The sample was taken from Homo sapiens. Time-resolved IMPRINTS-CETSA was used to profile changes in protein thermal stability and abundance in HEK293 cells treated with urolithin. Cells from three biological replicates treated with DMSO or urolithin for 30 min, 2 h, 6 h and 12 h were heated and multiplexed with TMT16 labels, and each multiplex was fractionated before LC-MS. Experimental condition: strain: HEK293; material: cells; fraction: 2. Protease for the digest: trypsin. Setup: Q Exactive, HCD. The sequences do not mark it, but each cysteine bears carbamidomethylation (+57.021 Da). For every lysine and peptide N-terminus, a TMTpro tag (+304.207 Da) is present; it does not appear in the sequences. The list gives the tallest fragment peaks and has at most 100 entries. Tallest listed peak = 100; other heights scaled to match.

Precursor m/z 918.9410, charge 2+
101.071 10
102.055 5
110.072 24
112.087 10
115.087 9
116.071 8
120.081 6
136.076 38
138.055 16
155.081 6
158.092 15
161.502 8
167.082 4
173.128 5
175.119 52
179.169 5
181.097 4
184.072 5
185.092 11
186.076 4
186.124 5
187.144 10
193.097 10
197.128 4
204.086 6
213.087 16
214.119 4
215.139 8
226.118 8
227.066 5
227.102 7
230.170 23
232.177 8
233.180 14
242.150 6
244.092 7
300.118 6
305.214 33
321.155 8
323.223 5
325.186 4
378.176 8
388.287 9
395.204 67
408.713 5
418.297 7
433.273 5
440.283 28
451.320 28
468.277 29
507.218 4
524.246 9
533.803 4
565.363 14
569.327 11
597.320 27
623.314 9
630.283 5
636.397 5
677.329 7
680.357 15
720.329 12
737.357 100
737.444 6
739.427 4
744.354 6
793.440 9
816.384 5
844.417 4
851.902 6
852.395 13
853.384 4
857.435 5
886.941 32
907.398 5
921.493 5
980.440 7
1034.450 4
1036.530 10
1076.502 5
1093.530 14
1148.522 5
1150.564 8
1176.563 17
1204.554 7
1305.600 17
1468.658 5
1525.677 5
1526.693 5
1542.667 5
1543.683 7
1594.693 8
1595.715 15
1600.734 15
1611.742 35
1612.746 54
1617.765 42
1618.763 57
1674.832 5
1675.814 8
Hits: {"YEM[Oxidation]LQDNVEGYR": "99%"}
Mass error: -0.5 ppm
Explained intensity: 47%
Backbone bonds with an ion: 9 of 11
Protein match: Nucleoprotein TPR (TPR, P12270)
Position in protein: 725-736
Organism: Homo sapiens
Fragment annotation:
101.071 Imm-Q
102.055 Imm-E
112.087 Imm-R-NH3
136.076 Imm-Y
158.092 y1-NH3
175.119 y1
305.214 whole tag
321.155 y2-NH3
378.176 y3-NH3
395.204 y3
440.283 a1
468.277 b1
507.218 y4-NH3
524.246 y4
569.327 a2
597.320 b2
623.314 y5
680.357 b3-CH4SO
720.329 y6-NH3
737.357 y6
744.354 b3
793.440 b4-CH4SO
857.435 b4
886.941 p-CH4SO^2
921.493 b5-CH4SO
980.440 y8
1036.530 b6-CH4SO
1076.502 y9-NH3
1093.530 y9
1150.564 b7-CH4SO
1176.563 y10-CH4SO
1305.600 y11-CH4SO